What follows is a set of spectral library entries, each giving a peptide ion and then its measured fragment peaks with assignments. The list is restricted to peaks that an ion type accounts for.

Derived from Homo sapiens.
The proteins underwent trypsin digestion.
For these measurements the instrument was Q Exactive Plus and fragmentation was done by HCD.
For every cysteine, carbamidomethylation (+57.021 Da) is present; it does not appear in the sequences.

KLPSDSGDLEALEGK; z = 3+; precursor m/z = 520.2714
[102.055, 353] (immonium E)
[129.102, 999] (y1-H2O+)
[147.113, 272] (y1+)
[187.108, 249] (y2-NH3+)
[204.134, 713] (y2+)
[242.186, 158] (b2+)
[300.119, 177] (int. PSD)
[315.166, 420] (y3-H2O+)
[333.177, 333] (y3+)
[446.260, 343] (y4+)
[517.297, 764] (y5+)
[541.296, 130] (b5+)
[559.199, 726] (int. PSDSGD)
[628.330, 207] (b6+)
[646.339, 579] (y6+)
[759.421, 132] (y7+)
[800.377, 696] (b8+)
[913.461, 144] (b9+)
Estimated probability: 0.99

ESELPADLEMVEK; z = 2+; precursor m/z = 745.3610
[102.055, 486] (a1+)
[129.102, 113] (y1-H2O+)
[130.086, 62] (y1-NH3+)
[141.102, 85] (int. PA-CO)
[147.112, 98] (y1+)
[169.097, 57] (int. PA)
[189.087, 64] (a2+)
[199.071, 391] (b2-H2O+)
[215.139, 72] (int. EL-CO)
[217.082, 201] (b2+)
[229.118, 83] (int. DL)
[243.134, 189] (int. EL)
[258.144, 103] (y2-H2O+)
[276.154, 101] (y2+)
[284.124, 210] (int. PAD)
[328.114, 685] (b3-H2O+)
[346.124, 448] (b3+)
[397.207, 76] (int. LPAD)
[506.263, 187] (y4+)
[516.256, 180] (y9++)
[635.304, 96] (y5+)
[657.290, 310] (int. PADLEM)
[748.387, 107] (y6+)
[863.416, 159] (y7+)
[934.446, 159] (y8+)
[1031.506, 999] (y9+)
Estimated probability: 0.99

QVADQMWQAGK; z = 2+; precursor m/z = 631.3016
[101.071, 432] (a1+)
[129.102, 765] (y1-H2O+)
[130.086, 265] (y1-NH3+)
[147.112, 530] (y1+)
[159.091, 279] (immonium W)
[200.139, 999] (a2+)
[204.134, 529] (y2+)
[210.123, 238] (b2-H2O+)
[228.134, 255] (b2+)
[244.092, 220] (int. DQ)
[275.171, 645] (y3+)
[315.128, 257] (int. ADQ)
[386.206, 309] (y4-NH3+)
[396.187, 227] (b4-H2O+)
[403.231, 333] (y4+)
[525.231, 216] (b5-NH3+)
[589.308, 535] (y5+)
[622.297, 375] (precursor-H2O++)
[655.286, 213] (b6-H2O+)
[720.347, 354] (y6+)
[831.377, 250] (y7-NH3+)
[848.404, 219] (y7+)
[963.433, 219] (y8+)
[1034.466, 541] (y9+)
Estimated probability: 0.99

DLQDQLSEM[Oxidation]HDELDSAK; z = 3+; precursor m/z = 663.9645
[101.071, 156] (immonium Q)
[102.055, 97] (immonium E)
[129.102, 135] (y1-H2O+)
[147.113, 162] (y1+)
[201.123, 999] (a2+)
[218.149, 56] (y2+)
[229.119, 131] (b2+)
[244.092, 205] (int. QD)
[305.182, 204] (y3+)
[357.174, 114] (b3+)
[607.267, 159] (b10++)
[639.266, 216] (y11++)
[777.359, 97] (y7+)
[914.420, 82] (y8+)
Estimated probability: 0.99